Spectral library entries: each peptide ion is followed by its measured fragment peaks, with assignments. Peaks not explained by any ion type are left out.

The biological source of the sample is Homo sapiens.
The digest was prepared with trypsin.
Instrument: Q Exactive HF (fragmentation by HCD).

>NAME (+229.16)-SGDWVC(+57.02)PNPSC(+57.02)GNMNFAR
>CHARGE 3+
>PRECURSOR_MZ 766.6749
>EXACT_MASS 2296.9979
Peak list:
120.081 : 5 imm(F),
133.043 : 27 imm(C(cam)),
157.097 : 5 int. PS-CO,
159.092 : 6 imm(W),
167.081 : 14 int. PS-H2O,
175.119 : 13 y1,
184.108 : 8 int. PN-CO,
185.092 : 4 int. PS,
212.103 : 17 int. PN,
230.170 : 26 tag ion,
246.156 : 4 y2,
258.090 : 4 int. C(+57.02)P,
317.202 : 4 b1,
332.102 : 4 int. C(+57.02)GN,
372.134 : 4 int. C(+57.02)PN,
393.225 : 5 y3,
489.250 : 100 b3,
507.267 : 6 y4,
638.307 : 5 y5,
647.335 : 14 a4,
675.330 : 63 b4,
746.403 : 15 a5,
752.351 : 3 y6,
774.398 : 36 b5,
809.371 : 13 y7,
906.434 : 11 a6,
934.429 : 11 b6,
969.403 : 16 y8,
1056.434 : 12 y9,
1135.479 : 3 y10-H2O,
1136.465 : 3 y10-NH3,
1153.487 : 25 y10,
1364.582 : 7 y12
//
Posterior probability: 99%

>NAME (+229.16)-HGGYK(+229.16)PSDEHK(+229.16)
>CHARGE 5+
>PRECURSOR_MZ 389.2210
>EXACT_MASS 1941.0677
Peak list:
110.072 : 39 imm(H),
136.076 : 44 imm(Y),
157.097 : 3 int. PS-CO,
167.082 : 2 int. PS-H2O,
184.118 : 26 b1(2+),
185.092 : 3 int. PS,
212.629 : 9 b2(2+),
230.170 : 100 tag ion,
241.140 : 7 b3(2+),
249.098 : 6 int. EH-H2O,
257.171 : 17 y2(2+),
267.109 : 4 int. EH,
282.109 : 6 int. PSD-H2O,
300.119 : 10 int. PSD,
312.687 : 10 y3-H2O(2+),
321.692 : 2 y3(2+),
334.536 : 4 b5(3+),
339.234 : 4 a1,
359.249 : 2 y1-NH3,
367.229 : 7 b1,
376.276 : 46 y1,
379.206 : 2 y4(2+),
413.717 : 2 y5-H2O(2+),
422.722 : 4 y5(2+),
424.250 : 3 b2,
429.162 : 2 int. PSDE,
453.277 : 3 a3,
471.249 : 4 y6(2+),
481.272 : 20 b3,
501.300 : 15 b5(2+),
513.335 : 10 y2,
521.330 : 2 int. YK(+229.16),
616.341 : 3 a4,
624.367 : 2 y3-H2O,
635.372 : 4 int. GGYK(+229.16),
642.377 : 3 y3,
644.335 : 3 b4,
650.856 : 4 b8(2+),
657.377 : 4 int. K(+229.16)PSD,
844.437 : 2 y5,
941.490 : 2 y6
//
Posterior probability: 99%

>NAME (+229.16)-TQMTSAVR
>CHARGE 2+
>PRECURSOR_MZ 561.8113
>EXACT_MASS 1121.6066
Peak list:
112.087 : 10 imm(R-NH3),
158.092 : 26 y1-NH3,
175.119 : 95 y1,
230.170 : 100 tag ion,
257.161 : 18 y2-NH3,
274.187 : 7 y2,
303.223 : 12 a1,
331.218 : 18 b1,
345.224 : 6 y3,
432.257 : 8 y4,
459.276 : 40 b2,
533.304 : 10 y5,
590.317 : 26 b3,
663.371 : 6 a4,
664.344 : 14 y6,
673.354 : 8 b4-H2O,
691.364 : 25 b4,
750.402 : 6 a5,
760.386 : 31 b5-H2O,
778.397 : 48 b5,
792.403 : 15 y7,
821.440 : 15 a6,
831.423 : 14 b6-H2O,
849.433 : 36 b6
//
Posterior probability: 99%

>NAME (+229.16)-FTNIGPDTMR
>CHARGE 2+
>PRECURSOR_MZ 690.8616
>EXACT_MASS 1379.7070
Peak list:
112.087 : 2 imm(R-NH3),
158.092 : 6 y1-NH3,
175.119 : 23 y1,
230.170 : 100 tag ion,
270.108 : 7 int. GPD,
289.133 : 3 y2-NH3,
306.159 : 4 y2,
314.134 : 5 int. PDT,
349.243 : 7 a1,
377.238 : 7 b1,
407.207 : 26 y3,
478.286 : 7 b2,
564.334 : 5 a3,
592.329 : 24 b3,
602.261 : 3 y5-NH3,
619.288 : 2 y5,
659.281 : 5 y6-NH3,
676.308 : 7 y6,
677.418 : 8 a4,
705.415 : 7 b4,
762.434 : 10 b5,
789.394 : 4 y7,
903.438 : 3 y8,
974.514 : 8 b7,
1004.482 : 6 y9
//
Posterior probability: 99%

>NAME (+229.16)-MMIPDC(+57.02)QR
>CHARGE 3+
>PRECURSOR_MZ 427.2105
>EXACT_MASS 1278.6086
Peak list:
112.087 : 11 imm(R-NH3),
133.043 : 5 imm(C(cam)),
158.092 : 21 y1-NH3,
175.119 : 58 y1,
185.092 : 4 int. PD-CO,
213.087 : 8 int. PD,
230.170 : 67 tag ion,
276.065 : 4 int. DC(+57.02),
286.151 : 5 y2-NH3,
289.096 : 5 int. C(+57.02)Q,
333.216 : 37 a1,
338.147 : 7 y5(2+),
361.210 : 100 b1,
373.118 : 5 int. PDC(+57.02),
446.181 : 5 y3-NH3,
463.208 : 38 y3,
464.256 : 18 a2,
492.251 : 59 b2,
577.340 : 4 a3,
578.235 : 27 y4,
605.335 : 6 b3,
658.261 : 4 y5-NH3,
675.288 : 31 y5
//
Posterior probability: 99%

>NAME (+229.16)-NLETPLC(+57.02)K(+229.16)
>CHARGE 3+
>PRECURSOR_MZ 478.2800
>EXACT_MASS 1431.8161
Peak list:
133.043 : 8 imm(C(cam)),
183.149 : 30 int. PL-CO,
211.144 : 6 int. PL,
230.170 : 71 tag ion,
268.657 : 3 y2(2+),
316.218 : 9 a1,
344.213 : 62 b1,
373.725 : 3 y4(2+),
376.276 : 45 y1,
429.302 : 24 a2,
457.297 : 57 b2,
536.306 : 100 y2,
558.345 : 18 a3,
586.340 : 80 b3,
649.390 : 33 y3,
659.393 : 13 a4,
669.377 : 32 b4-H2O,
687.387 : 33 b4,
746.443 : 11 y4
//
Posterior probability: 99%